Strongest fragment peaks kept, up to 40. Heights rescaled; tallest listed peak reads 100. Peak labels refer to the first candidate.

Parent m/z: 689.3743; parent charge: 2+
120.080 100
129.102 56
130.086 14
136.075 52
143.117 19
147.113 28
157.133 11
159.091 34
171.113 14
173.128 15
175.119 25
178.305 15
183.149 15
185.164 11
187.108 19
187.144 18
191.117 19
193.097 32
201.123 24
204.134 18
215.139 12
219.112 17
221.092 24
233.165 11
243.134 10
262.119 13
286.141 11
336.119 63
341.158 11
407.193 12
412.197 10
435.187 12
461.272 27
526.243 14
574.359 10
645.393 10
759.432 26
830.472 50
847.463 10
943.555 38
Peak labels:
  147.113 y1
  204.134 y2
  461.272 y5
  574.359 y6
  645.393 y7
  759.432 y8
  830.472 y9
  943.555 y10
  221.092 b2
  336.119 b3
  435.187 b4
  129.102 y1-H2O
  130.086 y1-NH3
  187.108 y2-NH3
  193.097 a2
  407.193 a4
  143.117 internal IG-CO
  171.113 internal IG
  173.128 internal SL-CO
  201.123 internal SL
  136.075 imm Y
Candidate peptides:
1. GYDVIANAIGSLGK	40%
2. GYDIVANAIGSLGK	30%
3. anything else	30%
Observed mass: 1376.734 Da

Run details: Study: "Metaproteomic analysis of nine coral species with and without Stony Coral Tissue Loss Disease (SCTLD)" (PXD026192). Sample details: organism: Meandrina meandrites; material: coral nubbin (tissue with skeleton). enzyme=trypsin. The measurements were made on Orbitrap Fusion Lumos.